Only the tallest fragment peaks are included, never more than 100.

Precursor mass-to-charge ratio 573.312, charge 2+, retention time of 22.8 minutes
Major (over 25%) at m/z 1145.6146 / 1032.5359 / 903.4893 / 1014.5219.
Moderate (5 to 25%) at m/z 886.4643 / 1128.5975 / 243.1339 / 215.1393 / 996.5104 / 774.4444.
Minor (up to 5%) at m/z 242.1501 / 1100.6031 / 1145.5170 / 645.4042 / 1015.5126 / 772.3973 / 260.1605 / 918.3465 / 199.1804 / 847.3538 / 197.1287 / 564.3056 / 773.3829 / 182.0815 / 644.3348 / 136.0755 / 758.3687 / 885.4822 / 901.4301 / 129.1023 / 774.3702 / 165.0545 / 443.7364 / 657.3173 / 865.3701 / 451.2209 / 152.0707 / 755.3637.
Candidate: IEEERTKQI - 99%
Modifications: none | Elemental formula: C48H84N14O18 | Calculated monoisotopic mass: 1144.6088 Da | From protein: SH2 domain-containing protein 4A (SH2D4A, Q9H788) | Organism: Homo sapiens | Precursor neutral mass: 1144.609 Da
Assigned peaks: a2 (215.1393), y2-H2O (242.1501), b2 (243.1339), y2 (260.1605), b7(2+) (443.7364), parent-H2O(2+) (564.3056), y5 (645.4042), b5 (657.3173), b6 (758.3687), y6 (774.4444), y7-H2O (885.4822), b7 (886.4643), y7 (903.4893), b8-H2O (996.5104), b8 (1014.5219), y8-NH3 (1015.5126), y8 (1032.5359), parent (1145.6146)

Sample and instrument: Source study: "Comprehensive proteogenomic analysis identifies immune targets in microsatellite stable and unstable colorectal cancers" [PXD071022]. organism=Homo sapiens. Digestion enzyme: none used. The measurements were made on Orbitrap Ascend.